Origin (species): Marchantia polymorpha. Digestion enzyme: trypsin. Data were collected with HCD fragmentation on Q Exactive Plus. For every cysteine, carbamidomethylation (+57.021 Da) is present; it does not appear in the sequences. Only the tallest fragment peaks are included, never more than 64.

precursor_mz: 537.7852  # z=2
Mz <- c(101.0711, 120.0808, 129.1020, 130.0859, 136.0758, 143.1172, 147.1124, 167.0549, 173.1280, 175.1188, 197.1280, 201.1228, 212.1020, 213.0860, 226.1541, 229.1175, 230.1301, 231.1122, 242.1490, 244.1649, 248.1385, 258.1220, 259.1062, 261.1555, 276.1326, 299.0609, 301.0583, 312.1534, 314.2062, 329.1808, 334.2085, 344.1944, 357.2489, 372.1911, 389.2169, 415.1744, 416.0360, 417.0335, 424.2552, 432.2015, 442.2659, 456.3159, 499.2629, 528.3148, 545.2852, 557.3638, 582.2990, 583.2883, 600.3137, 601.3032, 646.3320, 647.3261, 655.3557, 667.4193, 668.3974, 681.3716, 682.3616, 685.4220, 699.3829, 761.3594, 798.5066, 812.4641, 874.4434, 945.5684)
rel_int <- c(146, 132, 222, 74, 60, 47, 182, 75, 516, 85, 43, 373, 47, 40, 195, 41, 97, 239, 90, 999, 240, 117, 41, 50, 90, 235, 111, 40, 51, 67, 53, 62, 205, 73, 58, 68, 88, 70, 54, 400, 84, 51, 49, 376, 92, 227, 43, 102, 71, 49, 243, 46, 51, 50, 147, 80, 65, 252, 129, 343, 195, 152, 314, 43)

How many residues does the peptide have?
A total of 9 residues.

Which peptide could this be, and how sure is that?
SLLDTIPCR (prob. 99%)

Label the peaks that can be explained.
173.13 [a2]; 175.12 [y1]; 201.12 [b2]; 314.21 [b3]; 415.17 [y3-NH3]; 432.20 [y3]; 545.29 [y4]; 646.33 [y5]; 761.36 [y6]; 874.44 [y7]
Likely interfering peptide: QFIQTVLPK, 2+, precursor 537.32. Ions: 147.11 [y1]; 244.16 [y2]; 276.13 [b2]; 357.25 [y3]; 389.22 [b3]; 456.32 [y4]; 557.36 [y5]; 685.42 [y6]; 798.51 [y7]; 945.57 [y8]